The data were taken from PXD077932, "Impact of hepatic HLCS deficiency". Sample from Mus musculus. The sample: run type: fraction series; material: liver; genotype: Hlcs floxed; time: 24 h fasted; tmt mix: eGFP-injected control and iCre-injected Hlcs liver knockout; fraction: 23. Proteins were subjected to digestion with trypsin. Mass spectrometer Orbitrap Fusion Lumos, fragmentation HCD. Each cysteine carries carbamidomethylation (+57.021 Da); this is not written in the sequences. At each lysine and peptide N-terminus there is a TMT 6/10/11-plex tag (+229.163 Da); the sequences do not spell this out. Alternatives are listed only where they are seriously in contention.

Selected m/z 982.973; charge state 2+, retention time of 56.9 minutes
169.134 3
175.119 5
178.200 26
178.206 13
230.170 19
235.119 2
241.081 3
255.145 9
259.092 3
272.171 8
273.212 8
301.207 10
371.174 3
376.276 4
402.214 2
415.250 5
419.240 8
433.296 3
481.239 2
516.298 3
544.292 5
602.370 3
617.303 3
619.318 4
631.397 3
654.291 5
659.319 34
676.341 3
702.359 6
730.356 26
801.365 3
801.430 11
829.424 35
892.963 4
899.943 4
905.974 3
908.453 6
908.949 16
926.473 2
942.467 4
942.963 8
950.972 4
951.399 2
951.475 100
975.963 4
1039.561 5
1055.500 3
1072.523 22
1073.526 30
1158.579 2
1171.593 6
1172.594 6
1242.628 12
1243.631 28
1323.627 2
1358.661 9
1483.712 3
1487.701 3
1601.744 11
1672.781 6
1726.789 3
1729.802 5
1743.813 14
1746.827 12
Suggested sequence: ANEDAVPLCM[Oxidation]AEFPR
Est. probability: 0.99
Alternative assignments: none close
Mods: oxidation on M10 | Elemental formula: C81[13C]4H134N21[15N]O27S2 | Theoretical neutral mass: 1963.9335 Da | Explained intensity: 42% | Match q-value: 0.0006 | From protein: Alpha-ketoglutarate-dependent dioxygenase FTO (Fto, Q8BGW1) | Position in protein: 163-177 | Taxon: Mus musculus | Observed mass: 1963.931 Da
Ion assignments: y1+ 175.119, cleaved tag 230.170, y2-NH3+ 255.145, y2+ 272.171, a1+ 273.212, b1+ 301.207, internal-PLC 371.174, y3-NH3+ 402.214, b2+ 415.250, y3+ 419.240, a3+ 516.298, b3+ 544.292, y5+ 619.318, b4+ 659.319, a5+ 702.359, b5+ 730.356, a6+ 801.430, b6+ 829.424, b7+ 926.473, prec-CH4SO++ 950.972, b8+ 1039.561, y9-CH4SO+ 1072.523, y10-CH4SO+ 1171.593, y10-CH4SO+ isotope 1172.594, y11-CH4SO+ 1242.628